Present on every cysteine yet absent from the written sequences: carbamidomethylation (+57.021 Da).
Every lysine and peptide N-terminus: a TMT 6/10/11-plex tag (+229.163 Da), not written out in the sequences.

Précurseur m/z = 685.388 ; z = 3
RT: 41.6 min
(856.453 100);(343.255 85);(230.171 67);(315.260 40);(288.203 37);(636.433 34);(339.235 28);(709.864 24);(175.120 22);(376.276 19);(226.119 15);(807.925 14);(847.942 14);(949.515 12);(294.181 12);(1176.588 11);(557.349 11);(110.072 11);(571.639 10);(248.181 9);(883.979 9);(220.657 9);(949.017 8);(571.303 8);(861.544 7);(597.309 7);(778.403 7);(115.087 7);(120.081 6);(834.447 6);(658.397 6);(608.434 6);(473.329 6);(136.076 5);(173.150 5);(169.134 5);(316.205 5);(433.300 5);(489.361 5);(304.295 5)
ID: LPPVPQPVCTYRELR 90%
Mods: only the fixed ones | From protein: Lutropin subunit beta (Lhb, P01230) | Position in protein: 69-83 | Neutral mass: 2053.142 Da | Order not fixed by the main ion series: P3-V4, P5-Q6, P7-E13
Fragment ions: 856.453 [y14++] | 343.255 [b1] | 230.171 [cleaved tag] | 315.260 [a1] | 288.203 [y2] | 636.433 [b4] | 709.864 [y11++] | 175.120 [y1] | 226.119 [int. PQ] | 807.925 [y13++] | 847.942 [y14-NH3++] | 294.181 [int. PPV] | 1176.588 [y9-NH3] | 571.639 [y14+++ isotope] | 883.979 [b13++] | 571.303 [y14+++] | 861.544 [b6] | 597.309 [y9++] | 608.434 [a4] | 136.076 [immonium Y]

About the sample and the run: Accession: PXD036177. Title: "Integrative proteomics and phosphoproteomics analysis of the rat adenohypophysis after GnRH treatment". Organism: Rattus norvegicus. Sample details: material: adenohypophysis; multiplexed conditions: negative control and GnRH (gonadorelin) treated. Digested with trypsin. MS2 spectra: HCD, acquired on Q Exactive HF.